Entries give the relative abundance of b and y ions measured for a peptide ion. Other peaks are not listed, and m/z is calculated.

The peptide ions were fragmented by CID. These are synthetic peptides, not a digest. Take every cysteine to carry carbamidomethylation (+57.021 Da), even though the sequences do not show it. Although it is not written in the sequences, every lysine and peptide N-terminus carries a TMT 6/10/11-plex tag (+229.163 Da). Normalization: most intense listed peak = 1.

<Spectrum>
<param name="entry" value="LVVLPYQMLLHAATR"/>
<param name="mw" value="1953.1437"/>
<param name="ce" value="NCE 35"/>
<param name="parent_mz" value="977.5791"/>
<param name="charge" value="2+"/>
<mz>343.254 418.241 442.323 541.391 555.300 650.845 654.475 668.384 707.387 751.528 756.921 768.962 781.468 804.481 806.456 839.999 890.523 912.508 914.591 1040.567 1042.650 1173.690 1203.630 1286.774 1300.683 1399.858 1413.767 1512.836 1536.917 1607.954 1611.904</mz>
<rel_int>0.22 0.02 0.33 0.49 0.05 0.03 0.43 0.04 0.03 0.01 0.01 0.03 0.05 0.05 0.04 0.05 0.03 0.05 0.02 0.03 0.02 0.04 0.05 0.05 1.00 0.04 0.30 0.21 0.01 0.01 0.10</rel_int>
<label>"b1" "y4" "b2" "b3" "y5" "y11^2" "b4" "y6" "y12^2" "b5" "y13^2" "b11^2" "y7" "b12^2" "y14^2" "b13^2" "b14^2" "y8" "b6" "y9" "b7" "b8" "y10" "b9" "y11" "b10" "y12" "y13" "b11" "b12" "y14"</label>
</Spectrum>

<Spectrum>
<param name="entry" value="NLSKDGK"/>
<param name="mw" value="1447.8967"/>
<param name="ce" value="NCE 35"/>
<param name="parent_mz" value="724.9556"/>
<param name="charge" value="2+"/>
<mz>344.213 376.276 433.297 451.297 453.295 457.297 496.811 508.811 537.321 544.329 548.324 553.353 901.587 905.582 992.614 1016.614 1073.635 1105.698</mz>
<rel_int>0.09 0.06 0.87 0.02 0.02 0.06 0.03 0.42 0.03 0.05 0.08 0.07 0.05 0.04 0.11 1.00 0.03 0.07</rel_int>
<label>"b1" "y1" "y2" "b4^2" "y4^2" "b2" "y5^2" "b5^2" "b6^2" "b3" "y3" "y6^2" "b4" "y4" "y5" "b5" "b6" "y6"</label>
</Spectrum>

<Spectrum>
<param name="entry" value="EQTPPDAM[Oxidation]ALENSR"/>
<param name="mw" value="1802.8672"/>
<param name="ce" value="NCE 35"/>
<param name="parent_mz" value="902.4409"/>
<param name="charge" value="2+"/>
<mz>359.213 376.194 487.271 560.259 588.319 897.452 1216.563 1428.688</mz>
<rel_int>0.25 0.25 0.50 0.25 1.00 0.25 0.75 0.12</rel_int>
<label>"b1" "y3" "b2" "y10^2" "b3" "b6" "y11" "b11"</label>
</Spectrum>

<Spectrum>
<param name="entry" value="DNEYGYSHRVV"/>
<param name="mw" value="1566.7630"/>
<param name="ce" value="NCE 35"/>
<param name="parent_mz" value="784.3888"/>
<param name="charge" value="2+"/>
<mz>345.197 373.256 380.709 459.240 490.751 510.315 555.272 588.283 597.347 598.265 612.294 676.315 725.849 751.346 760.410 808.367 817.432 971.431 980.495 1058.463 1109.537 1195.522 1223.580</mz>
<rel_int>0.54 0.06 0.01 0.12 0.02 0.15 0.01 0.53 0.28 0.17 0.07 1.00 0.71 0.71 0.27 0.24 0.27 0.40 0.62 0.34 0.12 0.11 0.71</rel_int>
<label>"b1" "y3" "y6^2" "b2" "y8^2" "y4" "y9^2" "b3" "y5" "b8^2" "y10^2" "b9^2" "b10^2" "b4" "y6" "b5" "y7" "b6" "y8" "b7" "y9" "b8" "y10"</label>
</Spectrum>

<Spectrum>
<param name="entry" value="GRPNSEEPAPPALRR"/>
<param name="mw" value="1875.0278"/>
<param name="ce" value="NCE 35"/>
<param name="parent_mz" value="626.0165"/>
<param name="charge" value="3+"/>
<mz>306.701 355.227 390.746 435.735 439.272 443.293 444.304 500.256 503.793 515.341 540.346 548.783 568.315 584.301 611.831 612.394 654.388 709.447 716.873 741.421 773.415 851.465 870.463 877.537 999.506 1006.579 1167.596</mz>
<rel_int>0.02 0.13 0.01 0.13 0.35 0.02 0.02 0.31 0.24 0.01 0.02 0.04 0.16 0.22 0.10 0.15 0.01 0.08 0.06 0.01 0.03 1.00 0.12 0.08 0.16 0.01 0.05</rel_int>
<label>"y5^2" "y6^2" "y7^2" "b6^2" "y8^2" "b2" "y3" "b7^2" "y9^2" "y4" "b3" "b8^2" "y10^2" "b9^2" "y11^2" "y5" "b4" "y6" "b12^2" "b5" "b13^2" "b14^2" "b6" "y8" "b7" "y9" "b9"</label>
</Spectrum>

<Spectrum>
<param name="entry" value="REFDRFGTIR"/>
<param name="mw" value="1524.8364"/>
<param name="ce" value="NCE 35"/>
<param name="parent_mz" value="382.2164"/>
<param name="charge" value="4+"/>
<mz>175.119 193.639 195.129 258.161 288.203 288.828 297.174 311.842 331.695 337.851 360.864 386.271 389.251 413.554 432.738 446.272 451.249 467.259 506.272 569.304 570.793 593.341 619.828 662.382 676.370 777.409</mz>
<rel_int>0.31 0.21 0.02 0.25 0.41 0.05 0.06 0.59 0.69 0.02 0.06 0.01 1.00 0.42 0.45 0.62 0.55 0.15 0.36 0.01 0.19 0.25 0.08 0.03 0.02 0.02</rel_int>
<label>"y1" "b1^2" "y3^2" "b2^2" "y2" "y7^3" "y5^2" "b5^3" "b3^2" "y8^3" "b6^3" "b1" "y3" "b8^3" "y7^2" "y4" "b9^3" "b5^2" "y8^2" "b7^2" "y9^2" "y5" "b8^2" "b3" "b9^2" "b4"</label>
</Spectrum>

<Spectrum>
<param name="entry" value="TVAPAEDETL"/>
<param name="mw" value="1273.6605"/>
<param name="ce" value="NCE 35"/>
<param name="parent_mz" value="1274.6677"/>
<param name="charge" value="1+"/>
<mz>430.286 501.323 598.376 669.413 774.352 798.456 845.389 913.483 944.457 1042.525 1143.573</mz>
<rel_int>0.22 0.52 0.03 0.14 0.27 0.29 0.15 1.00 0.02 0.51 0.44</rel_int>
<label>"b2" "b3" "b4" "b5" "y7" "b6" "y8" "b7" "y9" "b8" "b9"</label>
</Spectrum>

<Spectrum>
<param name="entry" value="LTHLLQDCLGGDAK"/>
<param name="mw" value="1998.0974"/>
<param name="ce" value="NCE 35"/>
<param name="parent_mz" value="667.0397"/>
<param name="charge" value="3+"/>
<mz>291.184 343.254 347.726 376.276 395.237 404.268 444.302 447.313 468.297 475.252 525.811 532.766 562.340 581.361 596.795 605.826 619.361 653.337 676.383 690.879 694.445 709.879 719.390 776.903 778.409 789.467 807.529 812.422 828.932 935.588 949.497 1050.615 1064.524 1192.583 1210.645</mz>
<rel_int>0.05 0.03 0.13 0.30 0.01 0.13 0.05 0.55 0.21 0.03 0.73 0.01 0.20 0.22 0.13 0.86 0.40 0.10 1.00 0.41 0.21 0.03 0.25 0.55 0.01 0.29 0.28 0.29 0.01 0.07 0.15 0.06 0.13 0.03 0.01</rel_int>
<label>"b3^2" "b1" "b4^2" "y1" "y6^2" "b5^2" "b2" "y2" "b6^2" "y7^2" "b7^2" "y8^2" "y3" "b3" "y9^2" "b8^2" "y4" "y10^2" "y5" "b10^2" "b4" "y11^2" "b11^2" "b12^2" "y12^2" "y6" "b5" "b13^2" "y13^2" "b6" "y7" "b7" "y8" "y9" "b8"</label>
</Spectrum>

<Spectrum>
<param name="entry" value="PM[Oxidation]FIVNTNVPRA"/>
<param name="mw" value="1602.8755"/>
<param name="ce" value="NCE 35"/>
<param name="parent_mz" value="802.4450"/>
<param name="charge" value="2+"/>
<mz>327.223 343.209 442.277 474.258 556.320 565.819 621.327 639.337 657.368 734.411 757.921 833.479 870.479 947.522 983.563 1048.570 1130.632 1162.613 1261.681 1277.667</mz>
<rel_int>0.04 0.32 0.09 0.08 0.11 0.02 0.14 0.04 0.14 1.00 0.32 0.17 0.40 0.11 0.30 0.06 0.27 0.15 0.42 0.03</rel_int>
<label>"b1" "y3" "y4" "b2" "y5" "y10^2" "b3" "y11^2" "y6" "b4" "b11^2" "b5" "y8" "b6" "y9" "b7" "y10" "b8" "b9" "y11"</label>
</Spectrum>

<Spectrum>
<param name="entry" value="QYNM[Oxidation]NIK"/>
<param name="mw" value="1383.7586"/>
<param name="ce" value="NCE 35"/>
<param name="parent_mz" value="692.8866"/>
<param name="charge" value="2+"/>
<mz>358.229 375.723 376.276 489.360 521.292 603.403 635.335 750.438 782.370 864.481 896.413 1009.497 1027.544</mz>
<rel_int>0.93 0.05 1.00 0.28 0.52 0.38 0.47 0.13 0.11 0.32 0.21 0.47 0.59</rel_int>
<label>"b1" "y4^2" "y1" "y2" "b2" "y3" "b3" "y4" "b4" "y5" "b5" "b6" "y6"</label>
</Spectrum>

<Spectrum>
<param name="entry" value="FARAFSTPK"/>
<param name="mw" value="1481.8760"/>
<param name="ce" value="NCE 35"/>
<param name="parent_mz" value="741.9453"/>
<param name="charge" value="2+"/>
<mz>331.208 376.276 377.239 448.276 455.261 473.328 505.785 518.311 554.311 574.376 604.377 661.408 675.414 808.477 822.482 879.514 909.514 1010.562 1035.615 1106.652 1107.615</mz>
<rel_int>0.01 0.33 0.23 0.10 0.05 1.00 0.03 0.07 0.08 0.11 0.22 0.18 0.11 0.20 0.09 0.37 0.10 0.29 0.05 0.14 0.13</rel_int>
<label>"y4^2" "y1" "b1" "b2" "b6^2" "y2" "b7^2" "y7^2" "b8^2" "y3" "b3" "y4" "b4" "y5" "b5" "y6" "b6" "b7" "y7" "y8" "b8"</label>
</Spectrum>

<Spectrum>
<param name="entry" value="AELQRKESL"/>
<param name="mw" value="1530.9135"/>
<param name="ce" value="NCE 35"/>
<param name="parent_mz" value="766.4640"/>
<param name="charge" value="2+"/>
<mz>301.207 430.250 431.271 495.301 543.334 551.843 592.879 616.364 657.401 671.393 700.917 705.434 827.494 861.536 989.594 1102.678 1231.721 1313.794</mz>
<rel_int>0.05 0.17 0.02 0.03 0.05 0.30 0.10 0.05 1.00 0.10 0.44 0.16 0.08 0.04 0.05 0.16 0.07 0.01</rel_int>
<label>"b1" "b2" "y5^2" "y6^2" "b3" "y7^2" "b6^2" "y8^2" "b7^2" "b4" "b8^2" "y4" "b5" "y5" "y6" "y7" "y8" "b7"</label>
</Spectrum>